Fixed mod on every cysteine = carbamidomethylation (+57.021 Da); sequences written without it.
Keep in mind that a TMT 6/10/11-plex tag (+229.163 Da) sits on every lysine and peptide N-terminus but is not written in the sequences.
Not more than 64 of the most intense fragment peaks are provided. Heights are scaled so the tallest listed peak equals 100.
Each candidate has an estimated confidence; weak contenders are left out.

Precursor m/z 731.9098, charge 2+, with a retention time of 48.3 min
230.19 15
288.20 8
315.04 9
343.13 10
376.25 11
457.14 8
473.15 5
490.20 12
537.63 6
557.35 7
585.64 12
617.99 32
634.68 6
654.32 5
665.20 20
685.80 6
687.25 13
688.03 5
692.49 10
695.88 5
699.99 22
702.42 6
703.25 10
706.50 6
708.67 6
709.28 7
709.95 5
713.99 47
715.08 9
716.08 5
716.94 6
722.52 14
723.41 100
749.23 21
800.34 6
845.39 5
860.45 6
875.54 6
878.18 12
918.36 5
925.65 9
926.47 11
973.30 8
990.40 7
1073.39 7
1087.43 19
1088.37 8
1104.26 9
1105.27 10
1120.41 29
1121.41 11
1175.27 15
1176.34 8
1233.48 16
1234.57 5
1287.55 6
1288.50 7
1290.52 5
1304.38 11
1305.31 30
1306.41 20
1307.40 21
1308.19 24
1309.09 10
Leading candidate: LNQEMQNK
Assignment confidence: 90%
Also possible: INQEMQNK, 10%
Calculated monoisotopic mass: 1461.8015 Da | Precursor mass error: +2.4 ppm | Explained intensity: 33%
Ion assignments under the best match:
y1	376.25
y2	490.20
y3	617.99
y4	749.23
y5	878.18
y7	1120.41
b1	343.13
b2	457.14
b4	713.99
b5	845.39
b6	973.30
b7	1087.43
y2-NH3	473.15
y5-H2O	860.45
a1	315.04
a3	557.35
b4 13C	715.08
b7 13C	1088.37
y7 13C	1121.41

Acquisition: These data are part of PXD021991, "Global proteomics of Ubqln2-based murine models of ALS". Species in the dataset: Homo sapiens and Mus musculus. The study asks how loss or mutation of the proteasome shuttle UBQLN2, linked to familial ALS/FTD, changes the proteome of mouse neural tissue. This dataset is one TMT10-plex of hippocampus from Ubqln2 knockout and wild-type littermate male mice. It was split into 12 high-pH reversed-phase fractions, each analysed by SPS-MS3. Proteins were cut into peptides with trypsin. Fragmentation mode: CID. Fragment tolerance: 0.5 m/z.